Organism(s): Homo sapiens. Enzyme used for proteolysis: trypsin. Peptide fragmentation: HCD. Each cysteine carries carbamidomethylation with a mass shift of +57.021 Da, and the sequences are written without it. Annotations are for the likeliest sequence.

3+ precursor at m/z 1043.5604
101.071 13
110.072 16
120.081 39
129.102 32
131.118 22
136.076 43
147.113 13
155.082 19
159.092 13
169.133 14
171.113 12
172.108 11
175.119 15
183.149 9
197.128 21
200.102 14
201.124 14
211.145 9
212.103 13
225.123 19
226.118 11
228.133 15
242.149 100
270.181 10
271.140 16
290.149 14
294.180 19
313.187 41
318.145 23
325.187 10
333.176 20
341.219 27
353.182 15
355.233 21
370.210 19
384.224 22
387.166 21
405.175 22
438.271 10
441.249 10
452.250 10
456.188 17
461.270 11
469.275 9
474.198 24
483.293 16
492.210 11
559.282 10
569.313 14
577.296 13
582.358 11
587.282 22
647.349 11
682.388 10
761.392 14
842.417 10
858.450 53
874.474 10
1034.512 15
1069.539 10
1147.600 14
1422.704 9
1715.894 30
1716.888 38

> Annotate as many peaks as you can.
{"147.11": "y(1) +K", "333.18": "y(3) +GE", "461.27": "y(4) +K", "647.35": "y(5) +W", "761.39": "y(6) +N", "874.47": "y(7) +L", "1034.51": "y(8) +C", "1147.60": "y(9) +L", "1422.70": "y(11) +FQ", "1715.89": "y(14) +PPV", "858.45": "y(14)^2+", "242.15": "b(2) +LQ", "313.19": "b(3) +A", "384.22": "b(4) +A", "483.29": "b(5) +V", "582.36": "b(6) +V", "129.10": "y(1)-H2O", "225.12": "b(2)-NH3", "155.08": "int PG", "169.13": "int PV-CO", "171.11": "int AV", "172.11": "int QA-CO", "183.15": "int IP-CO", "197.13": "int PV", "200.10": "int QA", "201.12": "int SI", "211.15": "int IP", "212.10": "int NP", "228.13": "int LN", "270.18": "int AVV", "271.14": "int QAA", "294.18": "int PPV", "318.15": "int PGY", "325.19": "int LNP", "341.22": "int AAVV", "370.21": "int QAAV", "405.18": "int PGYS", "441.25": "int PPVF", "492.21": "int PGYSS", "682.39": "int PPVFQL", "101.07": "Imm-Q", "120.08": "Imm-F", "136.08": "Imm-Y", "159.09": "Imm-W", "1716.89": "y(14) isotope"}

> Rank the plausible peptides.
LQAAVVLNPGYSSIPPVFQLCLNWKGEK 99%

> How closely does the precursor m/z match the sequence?
Referenced to the computed m/z of 1043.5582, the error is +2.1 ppm.